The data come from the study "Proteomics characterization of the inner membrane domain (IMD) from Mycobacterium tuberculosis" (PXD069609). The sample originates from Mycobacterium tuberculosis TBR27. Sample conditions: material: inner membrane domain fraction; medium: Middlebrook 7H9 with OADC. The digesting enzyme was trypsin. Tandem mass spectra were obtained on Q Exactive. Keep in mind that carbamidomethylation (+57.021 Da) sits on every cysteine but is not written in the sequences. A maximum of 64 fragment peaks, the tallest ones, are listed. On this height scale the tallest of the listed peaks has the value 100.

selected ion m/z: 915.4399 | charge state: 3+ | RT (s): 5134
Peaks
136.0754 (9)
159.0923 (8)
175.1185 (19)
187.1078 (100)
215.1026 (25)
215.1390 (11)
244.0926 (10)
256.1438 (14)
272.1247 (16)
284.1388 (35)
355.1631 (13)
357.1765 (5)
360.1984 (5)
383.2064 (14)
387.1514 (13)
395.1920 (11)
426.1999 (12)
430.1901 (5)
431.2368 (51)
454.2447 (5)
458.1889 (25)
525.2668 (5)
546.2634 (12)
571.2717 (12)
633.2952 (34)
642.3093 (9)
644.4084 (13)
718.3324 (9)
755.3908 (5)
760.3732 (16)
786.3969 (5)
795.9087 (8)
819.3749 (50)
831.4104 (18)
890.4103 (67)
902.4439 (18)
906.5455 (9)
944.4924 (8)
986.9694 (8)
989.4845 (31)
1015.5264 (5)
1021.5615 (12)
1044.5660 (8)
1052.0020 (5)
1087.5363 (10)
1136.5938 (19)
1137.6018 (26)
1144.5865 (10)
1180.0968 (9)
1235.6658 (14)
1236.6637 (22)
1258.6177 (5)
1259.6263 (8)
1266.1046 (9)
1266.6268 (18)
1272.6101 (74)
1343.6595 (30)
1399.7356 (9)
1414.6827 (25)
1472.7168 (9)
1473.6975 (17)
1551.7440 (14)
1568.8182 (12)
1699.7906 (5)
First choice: DVGDALALQYFHAAPWVAWSDAGQR
Match confidence: strong, 90%
Could also be: n/a
Formula: C126H178N34O36
Cleavages seen: 19 of 24
Residues whose order the peaks leave open: D1-V2, Q9-F11, P15-W16, G23-Q24
Matched peaks:
136.0754  immonium Y
159.0923  immonium W
175.1185  y1
187.1078  a2
215.1026  b2
244.0926  internal GDA
256.1438  internal PW-28
272.1247  b3
284.1388  internal PW
357.1765  internal GDAL
360.1984  y3
383.2064  internal PWV
387.1514  b4
430.1901  a5
431.2368  y4
454.2447  internal APWV
458.1889  b5
546.2634  y5
571.2717  b6
633.2952  y6
642.3093  b7
755.3908  b8
819.3749  y7
890.4103  y8
989.4845  y9
1087.5363  y19^2
1272.6101  y11
1343.6595  y12
1414.6827  y13
1472.7168  b14
1551.7440  y14